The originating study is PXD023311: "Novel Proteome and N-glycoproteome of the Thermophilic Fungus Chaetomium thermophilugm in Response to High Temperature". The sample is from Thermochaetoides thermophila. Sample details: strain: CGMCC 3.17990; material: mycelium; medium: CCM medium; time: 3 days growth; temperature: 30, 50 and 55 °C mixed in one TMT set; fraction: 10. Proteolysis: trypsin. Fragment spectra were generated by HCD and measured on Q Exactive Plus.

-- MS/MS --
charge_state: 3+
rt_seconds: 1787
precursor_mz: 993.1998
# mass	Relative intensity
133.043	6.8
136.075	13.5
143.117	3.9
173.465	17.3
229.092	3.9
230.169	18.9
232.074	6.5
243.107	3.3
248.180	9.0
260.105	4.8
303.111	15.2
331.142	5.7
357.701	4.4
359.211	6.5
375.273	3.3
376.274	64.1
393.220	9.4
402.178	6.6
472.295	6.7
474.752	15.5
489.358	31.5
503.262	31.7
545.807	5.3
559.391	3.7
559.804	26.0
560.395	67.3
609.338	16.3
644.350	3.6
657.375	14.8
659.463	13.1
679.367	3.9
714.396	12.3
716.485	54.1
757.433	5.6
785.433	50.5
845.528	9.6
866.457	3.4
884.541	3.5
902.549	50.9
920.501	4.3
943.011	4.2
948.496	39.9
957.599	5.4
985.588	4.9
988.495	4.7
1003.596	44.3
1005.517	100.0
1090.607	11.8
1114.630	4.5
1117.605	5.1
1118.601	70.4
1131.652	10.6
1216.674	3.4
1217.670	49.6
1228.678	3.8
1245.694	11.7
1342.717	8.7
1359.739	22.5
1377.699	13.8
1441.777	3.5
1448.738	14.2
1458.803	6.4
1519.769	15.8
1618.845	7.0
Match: [TMT6plex]-ELGQGAYGIVC[Carbamidomethyl]AAVNNQTGEGVAIK[TMT6plex] - secure
PTMs: a TMT 6/10/11-plex tag on the N-terminus, carbamidomethylation on C11 and a TMT 6/10/11-plex tag on K25; Error: +1.0 ppm; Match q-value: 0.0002; From protein: Mitogen-activated protein kinase (CTHT_0063880, G0SEI6); Species: Chaetomium thermophilum; Order taken from the database: G3-Q4
Matched peaks: 376.274 is y(1), 489.358 is y(2), 560.395 is y(3), 659.463 is y(4), 716.485 is y(5), 845.528 is y(6), 902.549 is y(7), 1003.596 is y(8), 1131.652 is y(9), 1245.694 is y(10), 1359.739 is y(11), 1458.803 is y(12), 359.211 is b(1), 472.295 is b(2), 657.375 is b(4), 714.396 is b(5), 785.433 is b(6), 948.496 is b(7), 1005.517 is b(8), 1118.601 is b(9), 1217.670 is b(10), 1377.699 is b(11), 1448.738 is b(12), 1519.769 is b(13), 1618.845 is b(14), 884.541 is y(7)-H2O, 985.588 is y(8)-H2O, 1114.630 is y(9)-NH3, 1228.678 is y(10)-NH3, 1342.717 is y(11)-NH3, 1441.777 is y(12)-NH3, 988.495 is b(8)-NH3, 757.433 is a(6), 920.501 is a(7), 1090.607 is a(9), 229.092 is internal NN, 232.074 is internal C[Carbamidomethyl]A, 243.107 is internal NQ, 260.105 is internal VC[Carbamidomethyl], 303.111 is internal C[Carbamidomethyl]AA, 331.142 is internal VC[Carbamidomethyl]A, 402.178 is internal VC[Carbamidomethyl]AA, 133.043 is imm(C(cam)), 136.075 is imm(Y), 230.169 is tag ion